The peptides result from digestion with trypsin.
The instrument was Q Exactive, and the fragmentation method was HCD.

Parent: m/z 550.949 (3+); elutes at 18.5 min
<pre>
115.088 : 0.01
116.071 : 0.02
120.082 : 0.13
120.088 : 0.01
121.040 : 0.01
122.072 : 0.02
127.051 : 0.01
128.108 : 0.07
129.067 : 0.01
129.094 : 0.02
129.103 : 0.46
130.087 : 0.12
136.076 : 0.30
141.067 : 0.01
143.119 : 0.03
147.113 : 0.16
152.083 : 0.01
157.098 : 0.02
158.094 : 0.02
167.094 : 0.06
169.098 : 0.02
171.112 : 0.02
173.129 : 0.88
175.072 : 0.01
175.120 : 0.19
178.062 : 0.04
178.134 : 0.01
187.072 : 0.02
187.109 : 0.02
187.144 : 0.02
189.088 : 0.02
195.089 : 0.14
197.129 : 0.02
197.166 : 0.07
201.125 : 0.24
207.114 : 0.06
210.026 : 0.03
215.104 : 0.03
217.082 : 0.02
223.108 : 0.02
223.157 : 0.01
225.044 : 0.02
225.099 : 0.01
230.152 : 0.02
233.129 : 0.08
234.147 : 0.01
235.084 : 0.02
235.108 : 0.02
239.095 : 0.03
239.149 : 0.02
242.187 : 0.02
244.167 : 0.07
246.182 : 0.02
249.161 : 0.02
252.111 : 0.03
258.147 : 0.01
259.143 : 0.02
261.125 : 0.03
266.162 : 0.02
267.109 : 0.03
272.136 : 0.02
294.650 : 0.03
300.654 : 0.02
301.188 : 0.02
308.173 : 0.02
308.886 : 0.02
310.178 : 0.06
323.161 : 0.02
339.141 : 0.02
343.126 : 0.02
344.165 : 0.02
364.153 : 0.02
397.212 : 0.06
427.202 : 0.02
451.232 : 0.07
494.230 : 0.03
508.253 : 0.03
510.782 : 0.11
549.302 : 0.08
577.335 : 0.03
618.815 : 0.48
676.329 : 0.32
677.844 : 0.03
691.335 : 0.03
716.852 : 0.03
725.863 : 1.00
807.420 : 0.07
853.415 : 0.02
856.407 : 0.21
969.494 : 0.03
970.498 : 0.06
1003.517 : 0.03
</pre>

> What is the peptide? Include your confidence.
TVVDSEGRTETTVTR
Probability: 99%

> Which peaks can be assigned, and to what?
725.86 y13++, 173.13 a2+, 618.82 y11++, 676.33 y12++, 201.13 b2+, 175.12 y1+, 510.78 y9++, 807.42 y7+, 397.21 b4-H2O+, 716.85 y13-H2O++, 215.10 VD internal, 577.34 y5+, 1003.52 y9-NH3+, 259.14 y2-NH3+, 217.08 SE internal, 158.09 y1-NH3+, 189.09 SE-CO internal, 187.11 VD-CO internal, 187.07 EG internal

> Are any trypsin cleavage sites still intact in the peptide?
1, after R8.

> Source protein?
HCLS1-associated protein X-1 (HAX1, O00165), residues 228 to 242.

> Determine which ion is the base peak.
The signal at m/z 725.863 is annotated y13++: the last 13 residues (VDSEGRTETTVTR), charge 2+.

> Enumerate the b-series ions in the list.
b2.